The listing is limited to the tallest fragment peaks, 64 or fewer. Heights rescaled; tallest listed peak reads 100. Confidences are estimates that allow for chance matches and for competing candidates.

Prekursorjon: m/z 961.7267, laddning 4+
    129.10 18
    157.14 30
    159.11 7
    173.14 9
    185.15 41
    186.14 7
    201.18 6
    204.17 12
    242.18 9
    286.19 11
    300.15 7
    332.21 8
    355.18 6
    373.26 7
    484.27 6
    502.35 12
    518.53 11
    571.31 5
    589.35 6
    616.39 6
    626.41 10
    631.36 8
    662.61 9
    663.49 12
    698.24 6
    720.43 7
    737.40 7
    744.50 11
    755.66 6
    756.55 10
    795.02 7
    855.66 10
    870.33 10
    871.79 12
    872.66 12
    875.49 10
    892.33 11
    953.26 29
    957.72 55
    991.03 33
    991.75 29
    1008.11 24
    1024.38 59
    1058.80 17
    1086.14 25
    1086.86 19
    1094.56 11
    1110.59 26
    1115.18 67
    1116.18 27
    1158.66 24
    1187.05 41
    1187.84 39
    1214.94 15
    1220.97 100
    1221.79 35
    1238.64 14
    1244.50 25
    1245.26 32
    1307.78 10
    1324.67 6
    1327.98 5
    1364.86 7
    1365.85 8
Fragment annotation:
204.17  y2
332.21  y3
631.36  y6
744.50  y7
872.66  y8
518.53  y9^2
1324.67  y12
720.43  y13^2
1008.11  y18^2
1058.80  y19^2
871.79  y23^3
1364.86  y24^2
953.26  y25^3
991.03  y26^3
1086.14  y28^3
1220.97  y32^3
1244.50  y33^3
185.15  b2
286.19  b3
373.26  b4
589.35  b6
616.39  b11^2
129.10  y1-18
355.18  b4-18
571.31  b6-18
1158.66  b20-18^2
157.14  a2
502.35  y5 or b5
1115.18  y29^3 or b29^3
1187.05  y21^2 or y31^3
159.11  immonium W
Putative peptide: IATSESWVLEDLKQQTFEEVADSSDYKLEGLQGK [0.99]
Mods: none
Theoretical neutral mass: 3842.8738 Da
Explained intensity: 54%
Species: Mus musculus
Neutral mass: 3842.878 Da

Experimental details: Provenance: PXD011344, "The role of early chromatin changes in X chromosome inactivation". Source species: Mus musculus. Recorded for this sample: strain: TX1072 female embryonic stem cell line or derived clone; material: embryonic stem cell nuclear extract; extract: anti-FLAG immunoprecipitation, on-bead digest. The digest was prepared with trypsin. Instrument and fragmentation method: Orbitrap Fusion, HCD. The fragment scans are low resolution (about ±0.5 m/z).